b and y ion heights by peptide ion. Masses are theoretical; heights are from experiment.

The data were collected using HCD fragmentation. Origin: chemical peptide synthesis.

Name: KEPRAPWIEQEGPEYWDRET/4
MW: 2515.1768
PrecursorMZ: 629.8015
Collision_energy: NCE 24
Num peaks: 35
120.07 94 y1
249.11 6 y2
258.14 20 b2
353.66 118 y5^2
405.21 66 y3
412.56 28 b10^3
433.24 27 b7^2
435.19 189 y6^2
455.57 66 b11^3
474.58 68 b12^3
489.78 115 b8^2
506.93 23 b13^3
520.24 393 y4
548.24 478 y8^2
549.94 85 b14^3
554.30 175 b9^2
576.75 107 y9^2
582.34 11 b5
618.33 363 b10^2
641.27 11 y10^2
666.32 12 b16^3
682.85 357 b11^2
706.32 715 y5
711.36 999 b12^2
756.70 36 b18^3
759.89 12 b13^2
799.71 71 b19^3
824.41 647 b14^2
869.38 375 y6
905.94 186 b15^2
978.55 34 b8
998.42 83 y7
1095.47 73 y8
1107.59 36 b9
1152.50 25 y9

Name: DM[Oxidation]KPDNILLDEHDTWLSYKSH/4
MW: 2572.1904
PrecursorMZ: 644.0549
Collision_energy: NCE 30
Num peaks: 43
156.08 653 y1
243.11 676 y2
263.07 244 b2
267.64 51 y4^2
311.15 169 y5^2
341.17 22 y8^3
359.15 100 b6^2
367.70 62 y6^2
371.20 270 y3
391.16 70 b3
415.69 146 b7^2
425.20 37 y10^3
468.22 47 y11^3
472.23 50 b8^2
506.56 44 y12^3
511.26 27 y8^2
534.27 280 y4
544.25 77 y13^3
568.77 46 y9^2
581.95 35 y14^3
621.30 999 y5
637.30 261 y10^2
701.82 230 y11^2
717.29 654 b6
728.35 144 y18^3
734.38 320 y6
759.34 633 y12^2
771.05 137 y19^3
776.85 98 b13^2
815.88 955 y13^2
827.37 196 b14^2
830.37 609 b7
872.42 593 y14^2
920.46 166 y7
928.96 40 y15^2
943.46 140 b8
985.98 28 y16^2
1021.51 134 y8
1056.54 29 b9
1136.54 132 y9
1171.57 36 b10
1229.59 22 y20^2
1273.60 31 y10

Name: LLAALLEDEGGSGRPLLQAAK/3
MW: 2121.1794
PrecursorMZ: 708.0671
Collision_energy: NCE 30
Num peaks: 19
147.11 180 y1
218.15 92 y2
227.18 621 b2
289.19 80 y3
298.21 441 b3
369.25 337 b4
417.25 54 y4
482.33 103 b5
577.84 90 y12^2
642.36 187 y13^2
699.87 320 y14^2
740.47 61 y7
764.39 661 y15^2
820.93 990 y16^2
877.48 525 y17^2
912.99 493 y18^2
948.51 999 y19^2
1005.05 57 y20^2
1154.66 59 y12